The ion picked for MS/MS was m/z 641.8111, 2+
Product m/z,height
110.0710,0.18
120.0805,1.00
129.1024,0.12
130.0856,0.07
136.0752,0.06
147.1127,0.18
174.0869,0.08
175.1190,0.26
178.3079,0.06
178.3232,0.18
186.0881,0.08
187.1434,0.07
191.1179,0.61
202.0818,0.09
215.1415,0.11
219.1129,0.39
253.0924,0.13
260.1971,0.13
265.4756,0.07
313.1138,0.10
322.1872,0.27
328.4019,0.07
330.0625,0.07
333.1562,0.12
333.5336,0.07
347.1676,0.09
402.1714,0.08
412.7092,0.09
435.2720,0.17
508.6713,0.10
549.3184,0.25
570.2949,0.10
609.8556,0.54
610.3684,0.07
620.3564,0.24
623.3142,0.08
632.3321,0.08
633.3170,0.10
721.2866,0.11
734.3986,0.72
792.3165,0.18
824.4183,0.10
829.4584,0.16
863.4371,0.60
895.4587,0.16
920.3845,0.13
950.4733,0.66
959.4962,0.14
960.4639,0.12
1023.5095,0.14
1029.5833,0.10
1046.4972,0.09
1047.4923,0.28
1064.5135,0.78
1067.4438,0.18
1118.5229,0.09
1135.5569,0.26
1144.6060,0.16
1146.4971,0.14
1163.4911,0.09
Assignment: FANSENANLFR
How sure: 99%
Theoretical neutral mass: 1281.6102 Da
Explained intensity: 59%
Cleavages seen: 10 of 10
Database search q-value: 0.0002
Precursor neutral mass: 1281.608 Da
Peak identities: {"120.0805": "imm F", "174.0869": "internal NS-CO", "175.1190": "y1", "186.0881": "internal AN", "191.1179": "a2", "202.0818": "internal NS", "219.1129": "b2", "322.1872": "y2", "333.1562": "b3", "435.2720": "y3", "549.3184": "y4", "620.3564": "y5", "734.3986": "y6", "863.4371": "y7", "950.4733": "y8", "1046.4972": "y9-H2O", "1047.4923": "y9-NH3", "1064.5135": "y9", "1118.5229": "y10-NH3", "1135.5569": "y10"}

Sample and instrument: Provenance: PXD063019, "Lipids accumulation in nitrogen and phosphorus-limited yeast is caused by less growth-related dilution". The study's record names Yarrowia lipolytica and Rhodotorula toruloides. The peptides come from proteins digested with trypsin. Tandem mass spectra were obtained by HCD.